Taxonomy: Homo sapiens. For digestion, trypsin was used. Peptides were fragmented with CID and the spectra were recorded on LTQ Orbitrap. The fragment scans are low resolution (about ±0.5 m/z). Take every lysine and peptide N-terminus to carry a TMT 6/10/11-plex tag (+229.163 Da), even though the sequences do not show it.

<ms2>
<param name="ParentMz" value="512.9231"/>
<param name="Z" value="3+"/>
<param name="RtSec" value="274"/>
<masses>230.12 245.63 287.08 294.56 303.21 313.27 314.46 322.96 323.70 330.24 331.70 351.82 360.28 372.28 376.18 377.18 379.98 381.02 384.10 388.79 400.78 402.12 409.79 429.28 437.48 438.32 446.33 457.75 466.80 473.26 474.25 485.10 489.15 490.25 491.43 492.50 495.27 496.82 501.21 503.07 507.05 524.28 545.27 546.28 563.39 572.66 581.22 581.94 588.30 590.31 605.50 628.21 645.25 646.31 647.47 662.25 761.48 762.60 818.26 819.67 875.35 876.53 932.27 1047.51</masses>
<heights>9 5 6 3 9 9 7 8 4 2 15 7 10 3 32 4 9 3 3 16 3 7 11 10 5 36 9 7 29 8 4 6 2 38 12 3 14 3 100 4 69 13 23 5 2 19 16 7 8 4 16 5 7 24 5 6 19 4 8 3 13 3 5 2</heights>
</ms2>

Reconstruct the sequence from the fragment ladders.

The 3+ precursor at m/z 512.9231 corresponds to a neutral mass of 1535.747 Da.

Series: y; read from: C-terminus; start: water plus a proton (19.018):
y1 376.18: +357.16 = K(+229.16)
y2 490.25: +114.07 = N
y3 605.50: +115.25 = D
y4 662.25: +56.75 = G
Delta (MH+ - last y): 874.50 = an unresolved gap

b-ion series, N-terminus onward, starting at 1.007 (a proton):
b? 545.27: +544.26 = a gap (could be E + W, after taking off the terminal +229.16, in either order)
b? 646.31: +101.04 = T
b? 761.48: +115.17 = D
b? 818.26: +56.78 = G
b? 875.35: +57.09 = G
b? 932.27: +56.92 = G
b? 1047.51: +115.24 = D
The gap from the last b ion to the whole peptide (MH+, less water) is 471.23, which corresponds to a gap (could be K(+229.16) + N, in either order)

Putting the steps together: <gap 544.26>TDGGGDNK. This is not a full sequence.

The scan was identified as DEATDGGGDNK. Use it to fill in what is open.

544.26 Da is [TMT6plex]-DEA, whose residues add up to 544.270.
The whole peptide comes to 1535.747 Da, against 1535.747 measured.

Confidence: almost certain, 99%
Explained peaks:
303.21 → y(3)(2+)
331.70 → y(4)(2+)
360.28 → y(5)(2+)
376.18 → y(1)
377.18 → y(1) iso1
388.79 → y(6)(2+)
409.79 → b(6)(2+)
429.28 → b(7)-H2O(2+)
438.32 → b(7)(2+)
446.33 → y(7)(2+) or a(2)
466.80 → b(8)(2+)
473.26 → y(2)-NH3
490.25 → y(2)
491.43 → y(2) iso1
496.82 → y(8)(2+)
507.05 → p-H2O(3+)
524.28 → b(9)(2+)
545.27 → b(3)
546.28 → b(3) iso1
581.22 → b(10)(2+)
605.50 → y(3)
628.21 → b(4)-H2O
646.31 → b(4)
647.47 → b(4) iso1
662.25 → y(4)
761.48 → b(5)
762.60 → b(5) iso1
818.26 → b(6)
875.35 → b(7)
876.53 → b(7) iso1
932.27 → b(8)
1047.51 → b(9)